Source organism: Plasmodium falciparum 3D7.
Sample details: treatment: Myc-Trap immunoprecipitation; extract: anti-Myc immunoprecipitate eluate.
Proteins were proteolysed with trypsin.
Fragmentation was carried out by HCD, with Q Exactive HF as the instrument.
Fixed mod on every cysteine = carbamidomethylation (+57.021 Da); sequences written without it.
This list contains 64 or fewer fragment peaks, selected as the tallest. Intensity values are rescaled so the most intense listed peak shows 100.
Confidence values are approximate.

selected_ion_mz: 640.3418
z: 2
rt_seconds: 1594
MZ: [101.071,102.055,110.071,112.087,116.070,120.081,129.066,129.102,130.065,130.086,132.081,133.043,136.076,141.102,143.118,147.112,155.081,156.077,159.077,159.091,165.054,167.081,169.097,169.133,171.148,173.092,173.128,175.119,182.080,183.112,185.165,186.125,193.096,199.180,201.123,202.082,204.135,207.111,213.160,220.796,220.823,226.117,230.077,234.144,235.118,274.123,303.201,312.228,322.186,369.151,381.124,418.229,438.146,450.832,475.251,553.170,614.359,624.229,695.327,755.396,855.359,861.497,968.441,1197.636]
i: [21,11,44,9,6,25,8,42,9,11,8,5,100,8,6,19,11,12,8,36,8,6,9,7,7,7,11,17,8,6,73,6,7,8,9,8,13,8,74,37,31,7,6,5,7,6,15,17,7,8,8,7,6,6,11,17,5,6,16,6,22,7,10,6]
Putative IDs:
1. IVVICGYGDVGK | 0.99
Elemental formula: C57H94N14O17S
Monoisotopic mass: 1278.6642 Da
Matched intensity: 48%
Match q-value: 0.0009
Protein: Adenosylhomocysteinase (PFE1050w, P50250)
Taxon: Plasmodium falciparum
Measured neutral mass: 1278.669 Da
Stretches of unproven order: I1-V2, G6-Y7
Ion assignments:
136.076 → Y immonium
213.160 → b2
185.165 → a2
129.102 → y1-H2O
855.359 → y8
147.112 → y1
312.228 → b3
695.327 → y7
303.201 → y3
204.135 → y2
130.086 → y1-NH3
475.251 → y5
968.441 → y9
381.124 → CGY internal
418.229 → y4
186.125 → y2-H2O
438.146 → CGYG internal
274.123 → IC internal
133.043 → C(cam) immonium